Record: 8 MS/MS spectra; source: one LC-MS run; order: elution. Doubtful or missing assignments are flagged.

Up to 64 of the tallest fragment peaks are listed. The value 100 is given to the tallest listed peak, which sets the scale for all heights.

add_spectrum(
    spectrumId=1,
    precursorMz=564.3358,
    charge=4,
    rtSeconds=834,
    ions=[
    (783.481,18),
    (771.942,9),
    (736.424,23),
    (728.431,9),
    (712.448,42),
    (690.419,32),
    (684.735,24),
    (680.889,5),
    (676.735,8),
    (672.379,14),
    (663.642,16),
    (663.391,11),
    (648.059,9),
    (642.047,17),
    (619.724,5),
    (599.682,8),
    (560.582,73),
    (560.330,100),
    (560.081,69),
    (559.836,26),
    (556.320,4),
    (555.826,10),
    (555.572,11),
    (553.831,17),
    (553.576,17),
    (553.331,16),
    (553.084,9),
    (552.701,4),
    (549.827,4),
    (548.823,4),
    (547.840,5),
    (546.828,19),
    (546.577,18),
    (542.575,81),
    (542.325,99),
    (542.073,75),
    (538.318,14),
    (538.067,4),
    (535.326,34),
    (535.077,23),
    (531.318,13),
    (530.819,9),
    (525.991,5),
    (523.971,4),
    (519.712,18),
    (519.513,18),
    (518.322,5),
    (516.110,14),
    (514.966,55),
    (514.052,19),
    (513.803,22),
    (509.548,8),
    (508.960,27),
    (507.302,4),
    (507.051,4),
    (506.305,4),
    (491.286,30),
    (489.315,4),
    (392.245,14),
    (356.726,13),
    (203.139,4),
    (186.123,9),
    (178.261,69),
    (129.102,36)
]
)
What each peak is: -
Peptide candidates: no reliable match

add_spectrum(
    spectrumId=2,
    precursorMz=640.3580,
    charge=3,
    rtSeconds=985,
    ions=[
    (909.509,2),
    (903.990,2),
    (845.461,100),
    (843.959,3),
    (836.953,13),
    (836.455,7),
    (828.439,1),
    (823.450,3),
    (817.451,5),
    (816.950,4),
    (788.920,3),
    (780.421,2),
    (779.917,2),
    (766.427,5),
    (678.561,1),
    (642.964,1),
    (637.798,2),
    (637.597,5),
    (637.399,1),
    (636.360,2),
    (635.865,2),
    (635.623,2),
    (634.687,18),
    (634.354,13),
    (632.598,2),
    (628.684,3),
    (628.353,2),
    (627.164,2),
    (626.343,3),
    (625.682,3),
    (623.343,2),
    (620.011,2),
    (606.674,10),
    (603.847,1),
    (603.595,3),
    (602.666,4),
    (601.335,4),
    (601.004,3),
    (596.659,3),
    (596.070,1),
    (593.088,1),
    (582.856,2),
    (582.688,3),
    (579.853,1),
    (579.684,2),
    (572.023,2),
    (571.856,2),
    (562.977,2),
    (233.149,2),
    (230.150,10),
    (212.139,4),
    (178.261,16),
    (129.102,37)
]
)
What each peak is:
- b2-H2O, 212.139
- b2, 230.150
- y2, 233.149
- y16+++, 606.674
- precursor-H2O+++, 634.354
- precursor-NH3+++, 634.687
- y13++, 766.427
- y14++, 816.950
- y14++ isotope, 817.451
- y15-H2O++, 836.455
- y15-NH3++, 836.953
- b15++, 843.959
- y15++, 845.461
- y16++, 909.509
Peptide candidates:
1) TKGTSSFGKRRNKTHTL (0.90)
Cleavages seen: 5 of 16
From protein: Large ribosomal subunit protein eL37 (RPL37, P61927)
Order not fixed by the main ion series: S5-H15, T16-L17

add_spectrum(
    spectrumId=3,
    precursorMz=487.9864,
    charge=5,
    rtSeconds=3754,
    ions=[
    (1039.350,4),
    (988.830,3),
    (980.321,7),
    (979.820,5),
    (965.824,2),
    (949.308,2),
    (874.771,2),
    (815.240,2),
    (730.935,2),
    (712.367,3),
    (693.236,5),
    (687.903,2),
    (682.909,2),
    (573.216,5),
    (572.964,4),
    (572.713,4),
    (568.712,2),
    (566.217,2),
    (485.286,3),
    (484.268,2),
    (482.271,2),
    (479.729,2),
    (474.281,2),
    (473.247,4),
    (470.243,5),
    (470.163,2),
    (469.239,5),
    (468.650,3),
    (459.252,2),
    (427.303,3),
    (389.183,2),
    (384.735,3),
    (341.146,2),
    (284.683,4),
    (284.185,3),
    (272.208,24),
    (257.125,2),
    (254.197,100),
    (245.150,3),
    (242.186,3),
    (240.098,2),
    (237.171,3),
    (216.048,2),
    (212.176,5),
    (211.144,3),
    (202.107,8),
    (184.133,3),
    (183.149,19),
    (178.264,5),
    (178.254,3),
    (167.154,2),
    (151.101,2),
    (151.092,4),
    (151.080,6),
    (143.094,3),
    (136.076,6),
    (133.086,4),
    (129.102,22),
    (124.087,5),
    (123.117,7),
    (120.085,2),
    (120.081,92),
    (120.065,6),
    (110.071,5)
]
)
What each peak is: -
Peptide candidates: no peptide assigned

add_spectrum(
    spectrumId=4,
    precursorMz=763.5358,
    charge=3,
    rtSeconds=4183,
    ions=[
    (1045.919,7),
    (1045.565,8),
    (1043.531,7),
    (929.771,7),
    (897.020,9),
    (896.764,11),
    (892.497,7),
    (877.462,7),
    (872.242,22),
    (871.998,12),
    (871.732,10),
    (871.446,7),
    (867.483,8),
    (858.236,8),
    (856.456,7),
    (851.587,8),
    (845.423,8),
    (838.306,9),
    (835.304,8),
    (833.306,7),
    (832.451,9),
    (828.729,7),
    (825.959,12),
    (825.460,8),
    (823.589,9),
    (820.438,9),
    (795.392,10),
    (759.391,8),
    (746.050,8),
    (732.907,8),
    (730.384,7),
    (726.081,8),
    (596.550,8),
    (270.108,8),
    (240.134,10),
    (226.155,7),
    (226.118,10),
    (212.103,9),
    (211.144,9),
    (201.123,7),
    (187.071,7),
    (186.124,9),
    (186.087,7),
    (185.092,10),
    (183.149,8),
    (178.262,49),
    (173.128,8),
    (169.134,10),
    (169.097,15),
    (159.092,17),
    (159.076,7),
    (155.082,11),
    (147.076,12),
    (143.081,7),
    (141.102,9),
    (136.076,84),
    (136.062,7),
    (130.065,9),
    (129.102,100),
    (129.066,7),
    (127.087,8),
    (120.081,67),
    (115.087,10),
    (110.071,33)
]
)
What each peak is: -
Peptide candidates: no reliable match

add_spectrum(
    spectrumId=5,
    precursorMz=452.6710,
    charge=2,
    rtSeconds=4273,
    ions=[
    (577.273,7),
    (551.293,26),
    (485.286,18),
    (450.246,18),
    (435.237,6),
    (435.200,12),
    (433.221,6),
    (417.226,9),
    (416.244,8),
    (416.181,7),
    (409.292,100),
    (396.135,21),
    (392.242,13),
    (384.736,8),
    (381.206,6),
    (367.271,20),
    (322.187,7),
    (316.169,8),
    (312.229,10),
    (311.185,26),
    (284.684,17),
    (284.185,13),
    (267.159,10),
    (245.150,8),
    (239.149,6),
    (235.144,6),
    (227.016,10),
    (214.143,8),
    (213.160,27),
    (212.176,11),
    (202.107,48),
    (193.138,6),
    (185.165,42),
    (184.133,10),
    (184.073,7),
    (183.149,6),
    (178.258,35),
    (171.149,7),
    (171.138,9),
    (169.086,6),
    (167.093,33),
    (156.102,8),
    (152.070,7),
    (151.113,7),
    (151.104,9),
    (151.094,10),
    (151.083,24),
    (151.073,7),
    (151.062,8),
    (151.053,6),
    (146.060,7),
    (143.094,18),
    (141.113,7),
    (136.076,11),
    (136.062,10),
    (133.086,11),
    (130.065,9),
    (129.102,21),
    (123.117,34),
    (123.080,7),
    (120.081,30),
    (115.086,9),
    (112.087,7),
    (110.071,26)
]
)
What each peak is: -
Peptide candidates: unknown

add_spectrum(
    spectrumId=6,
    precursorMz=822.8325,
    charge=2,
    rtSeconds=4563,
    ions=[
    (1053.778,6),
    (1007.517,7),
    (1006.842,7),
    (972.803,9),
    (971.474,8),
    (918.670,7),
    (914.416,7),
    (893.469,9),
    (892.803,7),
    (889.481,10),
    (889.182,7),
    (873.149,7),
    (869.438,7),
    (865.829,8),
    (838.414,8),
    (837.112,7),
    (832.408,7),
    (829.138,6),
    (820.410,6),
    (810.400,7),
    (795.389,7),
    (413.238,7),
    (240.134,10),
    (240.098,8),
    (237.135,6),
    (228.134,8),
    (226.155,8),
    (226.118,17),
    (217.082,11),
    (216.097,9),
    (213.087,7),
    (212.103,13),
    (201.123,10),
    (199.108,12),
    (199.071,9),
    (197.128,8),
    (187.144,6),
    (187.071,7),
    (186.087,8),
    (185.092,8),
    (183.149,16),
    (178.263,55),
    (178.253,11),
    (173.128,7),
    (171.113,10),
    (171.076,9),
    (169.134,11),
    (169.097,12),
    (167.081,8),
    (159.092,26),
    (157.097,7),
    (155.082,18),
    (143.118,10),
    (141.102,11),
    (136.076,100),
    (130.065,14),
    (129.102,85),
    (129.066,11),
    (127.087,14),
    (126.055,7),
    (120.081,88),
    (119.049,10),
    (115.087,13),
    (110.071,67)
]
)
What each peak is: -
Peptide candidates: no peptide assigned

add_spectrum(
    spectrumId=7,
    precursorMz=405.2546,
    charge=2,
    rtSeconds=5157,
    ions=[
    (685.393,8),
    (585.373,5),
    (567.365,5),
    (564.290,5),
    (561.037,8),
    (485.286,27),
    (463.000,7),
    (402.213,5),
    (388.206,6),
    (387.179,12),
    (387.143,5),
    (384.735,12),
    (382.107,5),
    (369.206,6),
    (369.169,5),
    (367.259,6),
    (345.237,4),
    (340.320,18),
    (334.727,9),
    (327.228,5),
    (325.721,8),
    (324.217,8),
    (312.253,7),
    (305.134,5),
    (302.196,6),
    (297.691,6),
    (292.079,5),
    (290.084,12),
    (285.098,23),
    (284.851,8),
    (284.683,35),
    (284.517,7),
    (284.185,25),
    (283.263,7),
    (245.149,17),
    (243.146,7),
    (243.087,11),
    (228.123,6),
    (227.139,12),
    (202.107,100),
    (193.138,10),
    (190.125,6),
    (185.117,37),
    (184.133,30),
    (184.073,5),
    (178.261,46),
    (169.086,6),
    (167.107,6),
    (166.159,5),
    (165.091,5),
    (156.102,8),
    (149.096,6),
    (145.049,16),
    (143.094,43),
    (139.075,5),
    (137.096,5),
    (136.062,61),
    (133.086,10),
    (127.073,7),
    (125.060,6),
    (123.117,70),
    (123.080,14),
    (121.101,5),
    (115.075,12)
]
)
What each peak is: -
Peptide candidates: unknown

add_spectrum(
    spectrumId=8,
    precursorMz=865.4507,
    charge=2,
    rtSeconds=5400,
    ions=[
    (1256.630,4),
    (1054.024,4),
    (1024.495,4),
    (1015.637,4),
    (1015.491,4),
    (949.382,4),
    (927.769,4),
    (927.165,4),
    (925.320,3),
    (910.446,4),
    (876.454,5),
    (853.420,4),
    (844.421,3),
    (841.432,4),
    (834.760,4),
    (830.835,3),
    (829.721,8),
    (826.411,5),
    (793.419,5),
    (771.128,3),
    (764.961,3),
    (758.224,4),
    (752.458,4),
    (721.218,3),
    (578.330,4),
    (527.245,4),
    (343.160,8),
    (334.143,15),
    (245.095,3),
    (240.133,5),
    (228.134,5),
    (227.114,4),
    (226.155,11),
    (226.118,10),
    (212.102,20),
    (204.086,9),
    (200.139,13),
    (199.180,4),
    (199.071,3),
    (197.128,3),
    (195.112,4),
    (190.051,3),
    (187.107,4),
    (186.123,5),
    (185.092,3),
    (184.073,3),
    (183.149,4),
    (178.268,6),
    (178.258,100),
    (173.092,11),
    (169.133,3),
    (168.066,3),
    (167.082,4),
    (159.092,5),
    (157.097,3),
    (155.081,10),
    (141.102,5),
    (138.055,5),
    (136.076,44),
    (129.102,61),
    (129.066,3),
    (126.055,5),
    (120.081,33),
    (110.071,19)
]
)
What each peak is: -
Peptide candidates: not identified

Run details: Sample species: Homo sapiens. Tissue lysed in CHAPS buffer; HLA-I (W6/32) and HLA-II (Tü39/L243) immunoaffinity purification, TFA elution, ultrafiltration; some ZipTip C18 desalted, others direct injection; label-free DDA on Orbitrap Fusion Lumos. Digestion protocol: none (no protease). Fragmentation by HCD; spectra measured on Orbitrap Fusion Lumos.